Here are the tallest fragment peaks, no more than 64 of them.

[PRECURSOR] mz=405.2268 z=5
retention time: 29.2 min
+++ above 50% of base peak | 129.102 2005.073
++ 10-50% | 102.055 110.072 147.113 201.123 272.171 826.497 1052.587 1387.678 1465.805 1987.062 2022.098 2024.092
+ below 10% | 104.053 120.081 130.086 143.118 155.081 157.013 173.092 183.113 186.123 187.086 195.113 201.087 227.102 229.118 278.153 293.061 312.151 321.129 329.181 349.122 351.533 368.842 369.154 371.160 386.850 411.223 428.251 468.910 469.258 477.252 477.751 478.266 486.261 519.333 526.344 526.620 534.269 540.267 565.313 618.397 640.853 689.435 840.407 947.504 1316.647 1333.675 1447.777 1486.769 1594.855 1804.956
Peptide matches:
#1 KAEVEGKDLPEHAVLKMK, very high, 99%
Precursor mass error: -0.2 ppm
Explained intensity: 59%
Bond coverage: 13 of 17
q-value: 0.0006
Protein: Heterogeneous nuclear ribonucleoprotein U (Hnrnpu, Q8VEK3)
Protein's organism: Mus musculus
Observed mass: 2021.098 Da
Interpreted peaks: immonium E (102.055), immonium M (104.053), immonium H (110.072), y1-H2O (129.102), y1-NH3 (130.086), y1 (147.113), b2-NH3 (183.113), y3-NH3^2+ (195.113), y2 (278.153), b3-NH3 (312.151), b3 (329.181), y9^3+ (351.533), b4-NH3 (411.223), b4 (428.251), b13^3+ (468.910), b9-NH3^2+ (477.252), y8^2+ (478.266), y4 (519.333), int PEHAV (534.269), b5-NH3 (540.267), y15^3+ (565.313), y5 (618.397), y11^2+ (640.853), y6 (689.435), y7 (826.497), b8-NH3 (840.407), y17^2+ (947.504), y9 (1052.587), b12-NH3 (1316.647), b12 (1333.675), b13-NH3 (1387.678), y13 (1465.805), b14-NH3 (1486.769), y14 (1594.855), y16-H2O (1804.956), p (2022.098)

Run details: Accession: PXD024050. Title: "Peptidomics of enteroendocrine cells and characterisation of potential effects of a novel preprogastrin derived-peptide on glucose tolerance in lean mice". The analysed material came from Mus musculus. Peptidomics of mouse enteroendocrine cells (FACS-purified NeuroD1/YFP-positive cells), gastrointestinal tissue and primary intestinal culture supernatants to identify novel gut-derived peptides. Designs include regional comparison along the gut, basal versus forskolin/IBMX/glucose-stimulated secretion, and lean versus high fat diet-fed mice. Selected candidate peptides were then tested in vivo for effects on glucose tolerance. Peptides were generated by digestion with trypsin. Acquisition was done on Q Exactive.